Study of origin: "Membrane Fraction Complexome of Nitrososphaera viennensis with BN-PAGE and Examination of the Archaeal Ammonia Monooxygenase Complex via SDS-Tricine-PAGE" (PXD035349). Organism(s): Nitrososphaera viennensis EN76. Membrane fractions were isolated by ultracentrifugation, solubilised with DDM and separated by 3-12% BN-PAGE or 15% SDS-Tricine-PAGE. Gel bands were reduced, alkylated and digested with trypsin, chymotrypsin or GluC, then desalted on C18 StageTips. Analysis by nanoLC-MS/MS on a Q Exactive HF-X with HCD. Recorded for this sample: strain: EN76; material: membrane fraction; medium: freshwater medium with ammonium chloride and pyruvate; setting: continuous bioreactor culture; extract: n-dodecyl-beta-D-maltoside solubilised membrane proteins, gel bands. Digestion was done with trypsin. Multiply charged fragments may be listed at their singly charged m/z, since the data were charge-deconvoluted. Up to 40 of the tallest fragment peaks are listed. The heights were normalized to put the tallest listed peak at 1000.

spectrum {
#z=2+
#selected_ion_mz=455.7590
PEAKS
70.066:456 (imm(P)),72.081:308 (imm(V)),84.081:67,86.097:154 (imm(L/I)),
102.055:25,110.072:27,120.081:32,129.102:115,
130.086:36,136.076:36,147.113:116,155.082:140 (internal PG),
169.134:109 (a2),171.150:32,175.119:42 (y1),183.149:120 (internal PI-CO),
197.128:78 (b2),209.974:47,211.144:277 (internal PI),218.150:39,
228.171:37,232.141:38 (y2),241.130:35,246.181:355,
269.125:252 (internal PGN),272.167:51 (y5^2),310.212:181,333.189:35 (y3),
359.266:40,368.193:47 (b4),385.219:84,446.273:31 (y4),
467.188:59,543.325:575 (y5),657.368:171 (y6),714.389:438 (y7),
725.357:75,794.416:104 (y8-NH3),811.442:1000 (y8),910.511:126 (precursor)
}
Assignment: VPGNPITGR
Match confidence: confident
Chemical formula: C39H67N13O12 | Theoretical neutral mass: 909.5032 Da | Backbone bonds with an ion: 8 of 8 | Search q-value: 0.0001 | Protein's organism: Nitrososphaera viennensis | Measured neutral mass: 909.503 Da | Residues whose order the peaks leave open: none